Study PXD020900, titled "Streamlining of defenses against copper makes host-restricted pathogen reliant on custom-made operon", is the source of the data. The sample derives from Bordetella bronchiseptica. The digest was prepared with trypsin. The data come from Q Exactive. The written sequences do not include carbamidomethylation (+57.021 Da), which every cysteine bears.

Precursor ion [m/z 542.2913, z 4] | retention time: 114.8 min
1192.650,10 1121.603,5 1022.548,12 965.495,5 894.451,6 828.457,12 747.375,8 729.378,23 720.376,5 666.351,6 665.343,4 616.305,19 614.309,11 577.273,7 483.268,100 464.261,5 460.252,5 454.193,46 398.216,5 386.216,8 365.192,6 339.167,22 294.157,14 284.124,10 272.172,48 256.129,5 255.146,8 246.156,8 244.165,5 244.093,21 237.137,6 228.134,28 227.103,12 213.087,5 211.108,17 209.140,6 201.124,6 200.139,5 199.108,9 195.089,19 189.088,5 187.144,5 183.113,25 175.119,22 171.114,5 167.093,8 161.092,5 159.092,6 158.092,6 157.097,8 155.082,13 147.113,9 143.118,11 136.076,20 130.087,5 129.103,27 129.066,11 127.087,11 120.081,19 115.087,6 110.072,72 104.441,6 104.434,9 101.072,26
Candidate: AGVAGPEVGHVAVGHVINTEPR (99%)
Calculated mass: 2165.1341 Da
Mass error: +0.9 ppm
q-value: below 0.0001
Source protein: Acetyl-CoA C-acyltransferase (L490_3211, A0ABR4R9I9)
Observed mass: 2165.136 Da
Residues the ladder does not order: A1-G2, A4-V11, N18-E20
Peak labels:
m/z 101.07: a2
m/z 110.07: imm. H
m/z 127.09: internal GP-CO
m/z 129.07: b2
m/z 129.10: internal GV-CO
m/z 143.12: internal VA-CO
m/z 155.08: internal GP
m/z 157.10: internal GV
m/z 158.09: y1-NH3
m/z 167.09: internal GH-CO
m/z 171.11: internal VA
m/z 175.12: y1
m/z 195.09: internal GH
m/z 199.11: internal PE-CO
m/z 200.14: a3
m/z 209.14: internal HV-CO
m/z 227.10: internal PE
m/z 228.13: b3
m/z 237.14: internal HV
m/z 255.15: y2-NH3
m/z 272.17: y2
m/z 284.12: internal GPE
m/z 294.16: internal VGH
m/z 365.19: y6++
m/z 398.22: y11+++
m/z 464.26: internal HVIN
m/z 483.27: y8++
m/z 616.31: y5
m/z 720.38: b9-H2O
m/z 729.38: y6
m/z 828.46: y7
m/z 1022.55: y9
m/z 1121.60: y10
m/z 1192.65: y11